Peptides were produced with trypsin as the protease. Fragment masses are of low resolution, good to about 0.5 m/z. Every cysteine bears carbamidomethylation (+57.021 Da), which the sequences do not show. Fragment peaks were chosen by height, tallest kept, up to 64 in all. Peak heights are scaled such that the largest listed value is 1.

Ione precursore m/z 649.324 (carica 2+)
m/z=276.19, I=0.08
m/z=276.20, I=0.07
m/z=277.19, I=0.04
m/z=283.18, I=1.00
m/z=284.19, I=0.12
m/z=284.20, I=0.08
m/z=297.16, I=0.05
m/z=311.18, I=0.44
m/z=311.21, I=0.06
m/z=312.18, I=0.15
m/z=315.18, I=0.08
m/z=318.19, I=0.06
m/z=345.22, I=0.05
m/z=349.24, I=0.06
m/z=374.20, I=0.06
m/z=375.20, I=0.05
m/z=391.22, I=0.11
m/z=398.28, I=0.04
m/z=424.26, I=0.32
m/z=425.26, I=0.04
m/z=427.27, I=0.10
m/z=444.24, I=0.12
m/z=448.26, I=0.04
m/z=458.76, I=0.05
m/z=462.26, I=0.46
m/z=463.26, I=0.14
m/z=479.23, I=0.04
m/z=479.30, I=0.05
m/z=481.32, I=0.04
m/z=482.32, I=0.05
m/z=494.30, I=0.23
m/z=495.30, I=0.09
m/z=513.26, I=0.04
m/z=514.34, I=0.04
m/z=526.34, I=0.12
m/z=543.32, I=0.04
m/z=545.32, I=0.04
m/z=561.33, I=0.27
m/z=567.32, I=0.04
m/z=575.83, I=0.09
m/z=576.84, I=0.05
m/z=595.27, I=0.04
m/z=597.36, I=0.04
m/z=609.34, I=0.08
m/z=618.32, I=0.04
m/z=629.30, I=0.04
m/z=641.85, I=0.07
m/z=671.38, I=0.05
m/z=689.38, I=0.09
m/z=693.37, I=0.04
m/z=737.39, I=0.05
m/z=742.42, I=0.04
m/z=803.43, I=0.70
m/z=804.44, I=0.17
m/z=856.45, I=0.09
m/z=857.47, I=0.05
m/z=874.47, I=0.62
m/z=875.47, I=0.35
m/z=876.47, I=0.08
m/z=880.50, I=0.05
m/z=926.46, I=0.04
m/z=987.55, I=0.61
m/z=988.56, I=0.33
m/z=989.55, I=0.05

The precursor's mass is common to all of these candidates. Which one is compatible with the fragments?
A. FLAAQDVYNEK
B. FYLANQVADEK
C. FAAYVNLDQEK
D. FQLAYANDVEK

B.

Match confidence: 99%
Matched peaks: 276.19 -> y2 | 391.22 -> y3 | 462.26 -> y4 | 561.33 -> y5 | 689.38 -> y6 | 345.22 -> y6++ | 803.43 -> y7 | 874.47 -> y8 | 987.55 -> y9 | 494.30 -> y9++ | 575.83 -> y10++ | 311.18 -> b2 | 424.26 -> b3 | 495.30 -> b4 | 609.34 -> b5 | 737.39 -> b6 | 374.20 -> y3-NH3 | 444.24 -> y4-H2O | 543.32 -> y5-H2O | 671.38 -> y6-H2O | 856.45 -> y8-H2O | 283.18 -> a2 | 425.26 -> b3 13C | 463.26 -> y4 13C | 804.44 -> y7 13C | 875.47 -> y8 13C | 988.56 -> y9 13C